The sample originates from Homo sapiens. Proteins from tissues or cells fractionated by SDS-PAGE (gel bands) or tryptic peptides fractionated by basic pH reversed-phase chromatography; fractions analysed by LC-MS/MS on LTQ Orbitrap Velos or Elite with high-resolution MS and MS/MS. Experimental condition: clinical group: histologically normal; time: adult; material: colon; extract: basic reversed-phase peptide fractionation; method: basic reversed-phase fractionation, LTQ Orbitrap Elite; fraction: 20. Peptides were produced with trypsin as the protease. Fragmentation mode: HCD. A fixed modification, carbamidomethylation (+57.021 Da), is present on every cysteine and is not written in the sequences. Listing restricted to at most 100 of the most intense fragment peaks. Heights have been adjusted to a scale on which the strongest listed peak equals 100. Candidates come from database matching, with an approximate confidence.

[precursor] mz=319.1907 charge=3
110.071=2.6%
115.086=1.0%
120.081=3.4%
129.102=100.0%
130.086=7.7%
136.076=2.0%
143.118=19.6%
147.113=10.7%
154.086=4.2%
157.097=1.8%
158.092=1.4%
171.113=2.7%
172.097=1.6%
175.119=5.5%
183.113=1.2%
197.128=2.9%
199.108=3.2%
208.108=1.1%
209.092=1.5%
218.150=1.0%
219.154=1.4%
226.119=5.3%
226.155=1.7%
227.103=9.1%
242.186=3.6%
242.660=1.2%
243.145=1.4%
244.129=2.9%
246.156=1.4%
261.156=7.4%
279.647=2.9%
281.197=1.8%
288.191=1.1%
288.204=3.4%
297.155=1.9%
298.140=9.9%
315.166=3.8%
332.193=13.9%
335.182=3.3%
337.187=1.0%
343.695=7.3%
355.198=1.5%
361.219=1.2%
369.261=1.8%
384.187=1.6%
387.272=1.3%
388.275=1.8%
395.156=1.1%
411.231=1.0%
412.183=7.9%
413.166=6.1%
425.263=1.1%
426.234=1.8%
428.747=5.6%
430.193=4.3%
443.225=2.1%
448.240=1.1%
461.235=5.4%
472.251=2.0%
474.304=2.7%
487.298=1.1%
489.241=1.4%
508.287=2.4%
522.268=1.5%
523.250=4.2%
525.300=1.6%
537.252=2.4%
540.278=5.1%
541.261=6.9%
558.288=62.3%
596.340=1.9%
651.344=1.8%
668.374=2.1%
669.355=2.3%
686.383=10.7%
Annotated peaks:
- a2, 129.102
- y1-NH3, 130.086
- GL-CO internal, 143.118
- y1, 147.113
- b2, 157.097
- GL internal, 171.113
- PE-CO internal, 199.108
- PE-H2O internal, 209.092
- KP internal, 226.155
- PE internal, 227.103
- a3, 242.186
- y2-H2O, 243.145
- y2-NH3, 244.129
- y2, 261.156
- y5^2, 279.647
- PEA internal, 298.140
- y3-NH3, 315.166
- y3, 332.193
- y6-NH3^2, 335.182
- KPE-H2O internal, 337.187
- y6^2, 343.695
- KPE internal, 355.198
- PEAN internal, 412.183
- KPEA internal, 426.234
- y8^2, 428.747
- y4-H2O, 443.225
- y4, 461.235
- y5-H2O, 540.278
- y5-NH3, 541.261
- y5, 558.288
- y6-H2O, 668.374
- y6-NH3, 669.355
- y6, 686.383
Rank 1: VGLKPEANK - 0.99
Molecular formula: C42H74N12O13 | Monoisotopic mass: 954.5498 Da | Matched intensity: 78% | Precursor neutral mass: 954.550 Da | Residues whose order the peaks leave open: none